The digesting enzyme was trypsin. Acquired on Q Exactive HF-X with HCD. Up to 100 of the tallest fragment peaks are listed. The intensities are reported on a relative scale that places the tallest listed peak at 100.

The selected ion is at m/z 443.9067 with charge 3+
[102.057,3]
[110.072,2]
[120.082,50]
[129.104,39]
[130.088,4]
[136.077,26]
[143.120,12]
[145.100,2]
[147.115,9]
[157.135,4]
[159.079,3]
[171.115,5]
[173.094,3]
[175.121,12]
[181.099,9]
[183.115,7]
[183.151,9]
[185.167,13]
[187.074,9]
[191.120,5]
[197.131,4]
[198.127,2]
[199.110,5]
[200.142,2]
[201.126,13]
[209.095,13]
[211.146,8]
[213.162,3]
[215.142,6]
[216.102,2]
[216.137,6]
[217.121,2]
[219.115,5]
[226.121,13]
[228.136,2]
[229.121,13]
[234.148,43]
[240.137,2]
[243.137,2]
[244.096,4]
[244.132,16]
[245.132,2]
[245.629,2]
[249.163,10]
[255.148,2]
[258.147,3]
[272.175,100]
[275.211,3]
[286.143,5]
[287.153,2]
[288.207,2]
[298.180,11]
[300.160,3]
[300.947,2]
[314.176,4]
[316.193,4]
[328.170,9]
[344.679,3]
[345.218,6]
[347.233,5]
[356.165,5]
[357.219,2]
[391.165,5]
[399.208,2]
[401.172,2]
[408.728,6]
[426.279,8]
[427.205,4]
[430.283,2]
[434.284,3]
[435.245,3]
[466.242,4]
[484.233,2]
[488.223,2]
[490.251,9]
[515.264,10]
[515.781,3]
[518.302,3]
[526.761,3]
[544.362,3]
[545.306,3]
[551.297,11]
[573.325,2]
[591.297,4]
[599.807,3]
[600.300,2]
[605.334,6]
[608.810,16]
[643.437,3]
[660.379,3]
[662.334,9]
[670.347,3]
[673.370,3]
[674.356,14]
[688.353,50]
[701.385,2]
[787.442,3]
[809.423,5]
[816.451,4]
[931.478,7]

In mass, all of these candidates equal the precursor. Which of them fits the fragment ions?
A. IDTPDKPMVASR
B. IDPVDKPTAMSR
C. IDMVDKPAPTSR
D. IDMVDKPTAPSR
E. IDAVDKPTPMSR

Answer: E
In terms of matched b and y ions, the counts are 5 for A, 5 for B, 4 for C, 4 for D and 15 for E.

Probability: 99%
Ions assigned: 688.35 y6; 608.81 y11++; 229.12 b2; 201.13 a2; 175.12 y1; 551.30 y10++; 490.25 y4; 931.48 y8; 408.73 y7++; 286.14 internal DAV; 816.45 y7; 427.21 internal PTPM; 591.30 y5; 466.24 y8++; 670.35 y6-H2O; 515.78 y9++; 599.81 y11-H2O++; 300.16 b3; 344.68 y6++; 600.30 y11-NH3++; 245.63 y4++; 401.17 internal DAVD